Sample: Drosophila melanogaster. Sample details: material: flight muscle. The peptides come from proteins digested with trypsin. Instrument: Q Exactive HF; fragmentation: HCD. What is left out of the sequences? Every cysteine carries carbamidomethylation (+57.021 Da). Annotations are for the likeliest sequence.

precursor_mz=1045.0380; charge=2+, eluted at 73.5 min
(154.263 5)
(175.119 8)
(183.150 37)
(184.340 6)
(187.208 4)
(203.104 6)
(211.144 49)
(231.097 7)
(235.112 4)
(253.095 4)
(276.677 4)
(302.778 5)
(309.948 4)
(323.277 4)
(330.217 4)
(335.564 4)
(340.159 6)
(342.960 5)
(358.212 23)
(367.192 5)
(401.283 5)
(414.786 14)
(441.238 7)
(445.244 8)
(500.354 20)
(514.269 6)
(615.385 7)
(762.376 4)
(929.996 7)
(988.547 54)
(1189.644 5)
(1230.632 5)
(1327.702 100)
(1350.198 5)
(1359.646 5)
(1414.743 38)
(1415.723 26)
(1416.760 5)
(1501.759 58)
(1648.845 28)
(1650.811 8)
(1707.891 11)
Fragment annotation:
y1 +R: 175.12
y3 +LL: 401.28
y4 +V: 500.35
y5 +D: 615.39
y8 +PFE: 988.55
y10 +NQ: 1230.63
y11 +P: 1327.70
y12 +S: 1414.74
y13 +S: 1501.76
y14 +F: 1648.85
y16++ +PL: 930.00
b2 +TE: 231.10
b4 +PL: 441.24
b7 +FSS: 762.38
a2: 203.10
internal-PL-CO: 183.15
internal-PL: 211.14
internal-PLF: 358.21
internal-PLFS: 445.24
Leading candidate: TEPLFSSPNQPFEDVLLR
Confidence: 0.99
Alternative assignments: none close
Modified residues: none; Formula: C95H145N23O30; Theoretical neutral mass: 2088.0528 Da; Error: +4.2 ppm; Intensity explained: 76%; Backbone bonds with an ion: 11 of 17; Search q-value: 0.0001